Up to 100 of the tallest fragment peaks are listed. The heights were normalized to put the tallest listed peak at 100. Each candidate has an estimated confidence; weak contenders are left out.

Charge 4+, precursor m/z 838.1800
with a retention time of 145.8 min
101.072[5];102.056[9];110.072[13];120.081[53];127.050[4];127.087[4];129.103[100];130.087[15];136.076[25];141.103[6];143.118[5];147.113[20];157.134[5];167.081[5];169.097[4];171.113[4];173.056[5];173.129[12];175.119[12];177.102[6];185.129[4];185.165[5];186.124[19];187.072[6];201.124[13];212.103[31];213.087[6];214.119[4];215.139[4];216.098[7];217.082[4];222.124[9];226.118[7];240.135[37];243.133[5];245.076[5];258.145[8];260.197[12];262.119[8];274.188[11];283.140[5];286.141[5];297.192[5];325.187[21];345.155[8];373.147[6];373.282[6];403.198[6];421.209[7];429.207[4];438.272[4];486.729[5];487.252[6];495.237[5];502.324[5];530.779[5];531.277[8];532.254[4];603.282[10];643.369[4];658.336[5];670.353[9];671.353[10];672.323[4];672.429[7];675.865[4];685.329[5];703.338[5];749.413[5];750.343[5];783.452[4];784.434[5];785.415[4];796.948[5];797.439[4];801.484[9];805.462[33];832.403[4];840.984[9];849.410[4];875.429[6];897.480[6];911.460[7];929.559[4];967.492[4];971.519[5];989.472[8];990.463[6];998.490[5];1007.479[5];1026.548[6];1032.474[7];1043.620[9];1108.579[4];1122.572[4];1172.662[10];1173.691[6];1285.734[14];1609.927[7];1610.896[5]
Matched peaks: y1-H2O 129.10, immonium F 120.08, b2-H2O 240.14, y14++ 805.46, internal PN 212.10, immonium Y 136.08, internal PNI 325.19, y1 147.11, internal GK 186.12, y1-NH3 130.09, y11 1285.73, y2 260.20, y10 1172.66, y7 801.48, y15++ 840.98, a1 102.06, y9 1043.62, b2 258.15, internal GGF 262.12, b9-H2O 989.47, internal TN 216.10, y14 1609.93, b3 421.21, y6 672.43, b20++ 1032.47, y3 373.28, b8-H2O 875.43, b9-NH3 990.46, internal DA 187.07, b3-H2O 403.20, internal AP-CO 141.10, internal LE 243.13, internal DE 245.08, y14-NH3++ 796.95, b9 1007.48, b9-H2O++ 495.24, b6-H2O 703.34, internal GD 173.06, y4 502.32, internal GL-CO 143.12, internal APN 283.14, internal PNIL 438.27, internal NV 214.12, internal GL 171.11, y7-H2O 783.45, internal DE-CO 217.08, y11++ 643.37, internal NKEG 429.21, internal AP 169.10, internal LE-CO 215.14, y8 929.56
Top candidate: EKYGKDATNVGDEGGFAPNILENKEGLELLK with an M+1 precursor (high, 90%)
Modified residues: none; Theoretical neutral mass: 3347.6885 Da; Cleavages seen: 15 of 30; Measured neutral mass: 3348.691 Da (M+1 peak); Residues the ladder does not order: E1-K2, G4-N9, V10-F16, P18-I20, G26-L27

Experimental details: Sampled organism(s): Homo sapiens. Sample details: material: primary fibroblasts; treatment: untreated control; extract: cytoplasmic fraction; method: LC-MS/MS data-dependent, Q Exactive, label-free. Enzymatic digestion was performed using trypsin. Fragmentation used: HCD.